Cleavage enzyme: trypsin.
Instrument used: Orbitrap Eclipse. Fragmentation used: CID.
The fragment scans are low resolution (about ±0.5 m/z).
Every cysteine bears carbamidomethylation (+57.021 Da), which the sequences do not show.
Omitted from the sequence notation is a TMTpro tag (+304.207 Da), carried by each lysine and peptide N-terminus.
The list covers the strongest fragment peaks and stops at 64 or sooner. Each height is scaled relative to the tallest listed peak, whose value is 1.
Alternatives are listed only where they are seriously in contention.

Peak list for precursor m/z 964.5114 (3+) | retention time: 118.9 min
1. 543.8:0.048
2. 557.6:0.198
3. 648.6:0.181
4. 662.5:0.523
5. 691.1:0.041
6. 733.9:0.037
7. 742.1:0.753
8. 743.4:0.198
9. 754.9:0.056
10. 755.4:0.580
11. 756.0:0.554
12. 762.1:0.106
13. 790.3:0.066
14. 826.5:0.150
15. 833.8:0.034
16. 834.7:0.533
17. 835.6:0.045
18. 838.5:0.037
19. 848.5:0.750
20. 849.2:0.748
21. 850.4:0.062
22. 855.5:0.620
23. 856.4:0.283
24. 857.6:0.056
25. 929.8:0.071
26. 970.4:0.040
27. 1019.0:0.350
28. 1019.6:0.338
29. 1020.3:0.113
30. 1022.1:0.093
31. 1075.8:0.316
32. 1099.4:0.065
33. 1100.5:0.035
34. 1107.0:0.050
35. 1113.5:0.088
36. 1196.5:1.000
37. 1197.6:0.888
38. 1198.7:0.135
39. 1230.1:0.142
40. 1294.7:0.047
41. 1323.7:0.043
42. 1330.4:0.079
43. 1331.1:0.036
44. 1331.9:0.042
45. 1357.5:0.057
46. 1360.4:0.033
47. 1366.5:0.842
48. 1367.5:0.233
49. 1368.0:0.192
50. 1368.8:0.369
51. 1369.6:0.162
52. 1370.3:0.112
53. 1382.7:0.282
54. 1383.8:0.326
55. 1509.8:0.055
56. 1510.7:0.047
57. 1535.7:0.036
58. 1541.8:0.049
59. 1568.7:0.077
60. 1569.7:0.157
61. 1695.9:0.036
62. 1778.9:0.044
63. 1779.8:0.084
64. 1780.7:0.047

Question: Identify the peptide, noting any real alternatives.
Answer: ESCKPIWWPEDIPWANVR
ID confidence: near certain, 99%
Other possibilities: none

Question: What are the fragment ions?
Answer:
- 557.6: b4++
- 662.5: b6++
- 742.1: y6
- 755.4: b7++
- 838.5: y7-NH3
- 848.5: b8++
- 855.5: y7
- 856.4: y7 isotope
- 970.4: y8
- 1019.0: b11++
- 1075.8: b12++
- 1099.4: y9
- 1100.5: y9 isotope
- 1113.5: b4
- 1196.5: y10
- 1197.6: y10 isotope
- 1230.1: y17++
- 1323.7: b6
- 1382.7: y11
- 1509.8: b7
- 1510.7: b7 isotope
- 1568.7: y12
- 1695.9: b8
- 1778.9: y14

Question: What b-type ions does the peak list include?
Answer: b4, b6, b7, b8, b11 and b12.